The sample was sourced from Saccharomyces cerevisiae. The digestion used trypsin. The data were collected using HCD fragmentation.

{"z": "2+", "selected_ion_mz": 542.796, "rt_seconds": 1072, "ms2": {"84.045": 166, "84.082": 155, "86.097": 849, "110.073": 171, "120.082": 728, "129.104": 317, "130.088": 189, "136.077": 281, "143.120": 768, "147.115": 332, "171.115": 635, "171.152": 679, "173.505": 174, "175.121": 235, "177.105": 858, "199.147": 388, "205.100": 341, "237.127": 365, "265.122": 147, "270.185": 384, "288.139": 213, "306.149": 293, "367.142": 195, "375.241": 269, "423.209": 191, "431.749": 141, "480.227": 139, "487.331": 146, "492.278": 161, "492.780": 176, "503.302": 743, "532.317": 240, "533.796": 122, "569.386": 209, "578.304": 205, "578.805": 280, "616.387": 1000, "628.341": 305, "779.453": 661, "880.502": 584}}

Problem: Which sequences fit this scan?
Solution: GFTYIQSIR 99%

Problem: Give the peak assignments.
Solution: 616.387 (y5); 177.105 (a2); 86.097 (imm. L/I); 503.302 (y4); 120.082 (imm. F); 779.453 (y6); 880.502 (y7); 237.127 (internal-TY-CO); 205.100 (b2); 306.149 (b3); 136.077 (imm. Y); 375.241 (y3); 175.121 (y1); 288.139 (b3-H2O); 84.045 (imm. Q-NH3); 265.122 (internal-TY); 431.749 (y7-H2O²⁺); 533.796 (precursor-H2O²⁺)